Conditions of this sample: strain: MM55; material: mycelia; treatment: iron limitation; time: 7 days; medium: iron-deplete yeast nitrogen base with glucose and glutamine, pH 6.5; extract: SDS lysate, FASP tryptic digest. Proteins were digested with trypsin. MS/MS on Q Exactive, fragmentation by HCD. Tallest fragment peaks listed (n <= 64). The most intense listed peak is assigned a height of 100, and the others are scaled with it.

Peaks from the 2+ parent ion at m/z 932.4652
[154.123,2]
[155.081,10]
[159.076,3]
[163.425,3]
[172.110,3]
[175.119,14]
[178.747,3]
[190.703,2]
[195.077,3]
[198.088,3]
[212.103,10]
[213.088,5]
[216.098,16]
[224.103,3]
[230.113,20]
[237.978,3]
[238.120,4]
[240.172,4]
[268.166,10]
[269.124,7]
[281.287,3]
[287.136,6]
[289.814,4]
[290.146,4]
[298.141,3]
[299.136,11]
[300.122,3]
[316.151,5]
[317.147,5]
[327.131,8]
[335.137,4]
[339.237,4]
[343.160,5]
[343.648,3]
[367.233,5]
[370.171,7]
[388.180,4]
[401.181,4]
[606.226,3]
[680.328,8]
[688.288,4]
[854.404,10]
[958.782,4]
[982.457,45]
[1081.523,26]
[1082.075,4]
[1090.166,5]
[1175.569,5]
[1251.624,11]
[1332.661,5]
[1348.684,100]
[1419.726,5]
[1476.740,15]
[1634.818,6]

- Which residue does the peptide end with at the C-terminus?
  It is arginine (R).

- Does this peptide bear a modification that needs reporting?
  Modifications to report: none.

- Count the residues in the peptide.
  19 residues in total.

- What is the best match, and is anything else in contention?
  TQSAGAPGLVGASSYVQDR (very high)

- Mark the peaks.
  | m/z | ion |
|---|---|
| 175.119 | y1 |
| 290.146 | y2 |
| 680.328 | y5 |
| 854.404 | y7 |
| 982.457 | y9 |
| 1081.523 | y10 |
| 1251.624 | y12 |
| 1348.684 | y13 |
| 1419.726 | y14 |
| 1476.740 | y15 |
| 1634.818 | y17 |
| 230.113 | b2 |
| 317.147 | b3 |
| 388.180 | b4 |
| 401.181 | y3-NH3 |
| 212.103 | b2-H2O |
| 213.088 | b2-NH3 |
| 299.136 | b3-H2O |
| 300.122 | b3-NH3 |
| 370.171 | b4-H2O |
| 155.081 | int. PG |
| 159.076 | int. SA |
| 198.088 | int. QS-H2O |
| 216.098 | int. QS |
| 268.166 | int. PGL |
| 269.124 | int. QSA-H2O |
| 287.136 | int. QSA |
| 343.160 | int. VQD |
| 367.233 | int. PGLV |

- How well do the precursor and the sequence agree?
  The theoretical m/z is 932.4634, which gives an error of +1.9 ppm.